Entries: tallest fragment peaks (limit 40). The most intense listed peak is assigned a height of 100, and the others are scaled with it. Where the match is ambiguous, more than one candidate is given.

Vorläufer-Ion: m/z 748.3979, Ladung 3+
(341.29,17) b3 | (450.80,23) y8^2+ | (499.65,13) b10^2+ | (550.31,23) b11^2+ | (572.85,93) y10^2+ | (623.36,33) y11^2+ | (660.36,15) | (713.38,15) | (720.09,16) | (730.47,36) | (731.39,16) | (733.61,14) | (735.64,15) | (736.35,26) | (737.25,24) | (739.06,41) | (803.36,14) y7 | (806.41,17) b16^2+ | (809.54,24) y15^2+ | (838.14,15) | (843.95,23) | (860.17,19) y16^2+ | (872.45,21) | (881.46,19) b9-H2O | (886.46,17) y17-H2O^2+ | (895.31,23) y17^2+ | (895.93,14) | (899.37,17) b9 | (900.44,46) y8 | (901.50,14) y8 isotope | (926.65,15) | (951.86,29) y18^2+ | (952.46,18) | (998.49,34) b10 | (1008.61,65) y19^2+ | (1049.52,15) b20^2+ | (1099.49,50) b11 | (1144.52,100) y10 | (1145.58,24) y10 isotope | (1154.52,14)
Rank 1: NILIATGSEVTPFPGIEIDEK, probability 0.99
Molecular formula: C101H163N23O34; Matched intensity: 68%; Backbone bonds with an ion: 12 of 20; Observed mass: 2242.172 Da

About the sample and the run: The specimen is from Magallana gigas. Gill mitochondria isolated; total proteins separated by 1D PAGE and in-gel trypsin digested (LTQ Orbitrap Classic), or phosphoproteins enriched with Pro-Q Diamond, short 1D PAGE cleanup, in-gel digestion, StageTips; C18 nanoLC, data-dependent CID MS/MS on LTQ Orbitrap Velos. Experimental condition: material: gill mitochondria; extract: phosphoprotein-enriched mitochondrial proteins. Digestion was done with trypsin. Fragment m/z values are accurate only to about 0.5.